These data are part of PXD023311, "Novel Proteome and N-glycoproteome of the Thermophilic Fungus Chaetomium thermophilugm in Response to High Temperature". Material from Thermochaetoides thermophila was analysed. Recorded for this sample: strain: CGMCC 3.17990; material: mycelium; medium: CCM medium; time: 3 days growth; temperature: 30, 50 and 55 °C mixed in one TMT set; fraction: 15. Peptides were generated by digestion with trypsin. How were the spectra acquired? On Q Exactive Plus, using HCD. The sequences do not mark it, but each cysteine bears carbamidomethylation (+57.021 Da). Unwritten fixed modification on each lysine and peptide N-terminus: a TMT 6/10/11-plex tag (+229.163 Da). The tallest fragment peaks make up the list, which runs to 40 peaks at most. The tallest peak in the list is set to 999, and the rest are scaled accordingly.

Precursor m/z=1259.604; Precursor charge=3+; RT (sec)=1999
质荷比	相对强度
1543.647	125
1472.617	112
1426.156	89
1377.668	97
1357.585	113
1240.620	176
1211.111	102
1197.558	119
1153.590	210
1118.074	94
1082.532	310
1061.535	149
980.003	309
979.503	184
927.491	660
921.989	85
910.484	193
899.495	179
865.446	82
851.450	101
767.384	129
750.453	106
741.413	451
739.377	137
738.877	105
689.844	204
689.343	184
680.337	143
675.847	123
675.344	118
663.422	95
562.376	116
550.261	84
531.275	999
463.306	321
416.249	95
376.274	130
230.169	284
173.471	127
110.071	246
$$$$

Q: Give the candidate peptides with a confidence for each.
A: WDPIWPESHVGPVIDYLADCN(deam)GDCSTVSK
Confidence in the match: near certain
Alternative assignments: none close

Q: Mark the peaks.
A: 110.071 is immonium H, 230.169 is tag ion, 376.274 is y1, 416.249 is b1, 463.306 is y2, 531.275 is b2, 550.261 is internal PESHV, 562.376 is y3, 663.422 is y4, 680.337 is b9-H2O²⁺, 689.343 is b9²⁺, 689.844 is b9²⁺+i, 738.877 is b10²⁺, 739.377 is b10²⁺+i, 741.413 is b4, 750.453 is y5, 767.384 is b11²⁺, 865.446 is b13²⁺, 899.495 is a5, 910.484 is y6, 921.989 is b14²⁺, 927.491 is b5, 979.503 is b15²⁺, 980.003 is b15²⁺+i, 1082.532 is y8, 1153.590 is b7, 1197.558 is y9, 1240.620 is b8, 1357.585 is y10, 1377.668 is b9, 1472.617 is y11, 1543.647 is y12

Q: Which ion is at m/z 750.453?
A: What appears at m/z 750.453 is y5, namely the last 5 residues (STVSK), charge 1+.